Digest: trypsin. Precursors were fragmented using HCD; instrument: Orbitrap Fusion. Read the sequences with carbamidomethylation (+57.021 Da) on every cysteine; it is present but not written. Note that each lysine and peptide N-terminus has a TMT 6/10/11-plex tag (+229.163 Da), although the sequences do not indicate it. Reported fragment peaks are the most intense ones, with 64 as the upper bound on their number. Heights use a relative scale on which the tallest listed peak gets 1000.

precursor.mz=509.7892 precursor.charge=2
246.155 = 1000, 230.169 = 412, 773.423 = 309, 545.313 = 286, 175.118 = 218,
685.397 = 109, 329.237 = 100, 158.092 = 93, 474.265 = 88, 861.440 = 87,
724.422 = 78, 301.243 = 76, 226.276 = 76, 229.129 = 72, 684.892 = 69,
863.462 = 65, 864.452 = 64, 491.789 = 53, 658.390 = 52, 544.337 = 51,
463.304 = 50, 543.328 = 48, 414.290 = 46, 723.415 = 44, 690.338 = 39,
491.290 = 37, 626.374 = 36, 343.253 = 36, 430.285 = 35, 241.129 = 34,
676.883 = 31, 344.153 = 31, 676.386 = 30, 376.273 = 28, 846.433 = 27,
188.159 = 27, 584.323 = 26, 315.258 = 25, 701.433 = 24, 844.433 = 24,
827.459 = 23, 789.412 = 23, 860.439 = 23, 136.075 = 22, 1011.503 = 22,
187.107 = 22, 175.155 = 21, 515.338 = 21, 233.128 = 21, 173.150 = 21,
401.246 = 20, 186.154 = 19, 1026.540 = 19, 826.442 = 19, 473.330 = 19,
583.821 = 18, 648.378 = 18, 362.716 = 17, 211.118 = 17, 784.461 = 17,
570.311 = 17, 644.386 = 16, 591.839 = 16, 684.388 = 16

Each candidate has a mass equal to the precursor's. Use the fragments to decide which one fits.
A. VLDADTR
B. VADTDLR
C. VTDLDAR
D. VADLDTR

C
b and y ions matched to peaks: 3 for A, 3 for B, 9 for C and 3 for D.

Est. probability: 0.99
Matched peaks:
158.092	y1-NH3
175.118	y1
229.129	y2-NH3
230.169	whole tag
246.155	y2
301.243	a1
329.237	b1
344.153	y3-NH3
430.285	b2
474.265	y4
545.313	b3
658.390	b4
690.338	y6
773.423	b5
826.442	b6-H2O